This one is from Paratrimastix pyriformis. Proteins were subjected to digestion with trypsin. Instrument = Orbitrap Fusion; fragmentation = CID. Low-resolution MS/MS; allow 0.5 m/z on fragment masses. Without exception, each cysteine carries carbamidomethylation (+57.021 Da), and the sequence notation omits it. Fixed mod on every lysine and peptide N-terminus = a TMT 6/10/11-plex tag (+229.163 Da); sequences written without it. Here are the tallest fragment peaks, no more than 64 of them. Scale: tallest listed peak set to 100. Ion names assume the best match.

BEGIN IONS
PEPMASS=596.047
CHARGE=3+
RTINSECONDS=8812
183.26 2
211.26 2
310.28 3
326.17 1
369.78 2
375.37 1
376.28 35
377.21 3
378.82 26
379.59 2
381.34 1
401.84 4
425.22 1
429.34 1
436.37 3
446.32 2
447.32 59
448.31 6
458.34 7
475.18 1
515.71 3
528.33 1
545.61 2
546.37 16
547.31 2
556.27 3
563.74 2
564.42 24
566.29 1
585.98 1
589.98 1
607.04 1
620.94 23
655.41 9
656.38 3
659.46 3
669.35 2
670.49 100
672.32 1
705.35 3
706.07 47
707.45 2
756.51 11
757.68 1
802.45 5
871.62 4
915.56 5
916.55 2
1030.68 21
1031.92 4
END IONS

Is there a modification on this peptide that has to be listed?
No, nothing to report.

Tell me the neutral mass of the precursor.
A neutral mass of 1785.119 Da follows from (m/z − 1.00728) × 3.

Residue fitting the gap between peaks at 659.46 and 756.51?
Delta = 97.05; match: proline (P) (residue mass 97.05).

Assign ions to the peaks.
[(376.28, "y(1)+"), (447.32, "y(2)+"), (546.37, "y(3)+"), (659.46, "y(4)+"), (756.51, "y(5)+"), (378.82, "y(5)++"), (871.62, "y(6)+"), (436.37, "y(6)++"), (556.27, "b(3)+"), (655.41, "b(4)+"), (802.45, "b(5)+"), (915.56, "b(6)+"), (458.34, "b(6)++"), (1030.68, "b(7)+"), (564.42, "b(8)++"), (620.94, "b(9)++"), (670.49, "b(10)++"), (706.07, "b(11)++"), (377.21, "y(1)+ isotope"), (448.31, "y(2)+ isotope"), (547.31, "y(3)+ isotope"), (757.68, "y(5)+ isotope"), (916.55, "b(6)+ isotope")]

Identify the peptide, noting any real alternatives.
QVVVFLDPLVAK (near certain, 99%)

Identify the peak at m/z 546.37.
The ion y(3)+ gives the peak at m/z 546.37; it corresponds to the last 3 residues (VAK), charge 1+.